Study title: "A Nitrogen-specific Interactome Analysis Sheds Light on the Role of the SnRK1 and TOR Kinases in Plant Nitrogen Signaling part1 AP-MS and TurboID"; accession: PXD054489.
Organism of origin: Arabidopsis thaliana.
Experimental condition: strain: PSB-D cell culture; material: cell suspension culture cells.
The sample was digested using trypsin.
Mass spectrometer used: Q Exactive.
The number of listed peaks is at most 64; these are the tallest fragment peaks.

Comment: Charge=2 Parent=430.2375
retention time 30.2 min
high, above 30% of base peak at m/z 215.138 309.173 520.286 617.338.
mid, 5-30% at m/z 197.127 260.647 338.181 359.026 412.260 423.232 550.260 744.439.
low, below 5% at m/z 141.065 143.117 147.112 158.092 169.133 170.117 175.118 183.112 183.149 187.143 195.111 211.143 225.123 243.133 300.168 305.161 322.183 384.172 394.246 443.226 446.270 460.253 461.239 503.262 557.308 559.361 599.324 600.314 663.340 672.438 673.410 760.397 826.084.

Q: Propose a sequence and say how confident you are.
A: ELPPTFR
Est. probability: 0.98

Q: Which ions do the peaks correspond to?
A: y1 at 175.118; y2 at 322.183; y3 at 423.232; y4 at 520.286; y4 2+ at 260.647; y5 at 617.338; y5 2+ at 309.173; b2 at 243.133; y1-NH3 at 158.092; y2-NH3 at 305.161; y4-NH3 at 503.262; y5-H2O at 599.324; y5-NH3 at 600.314; y5-H2O 2+ at 300.168; b2-H2O at 225.123; a2 at 215.138; int(LP-CO) at 183.149; int(PP) at 195.111; int(LP) at 211.143; int(PPTF) at 443.226

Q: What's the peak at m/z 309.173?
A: mz=309.173; ion=y5 2+; description=the last 5 residues (PPTFR), charge 2+

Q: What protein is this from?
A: Histone H1.1 (At1g06760, P26568), residues 97 to 103 (shared; other genes: 2).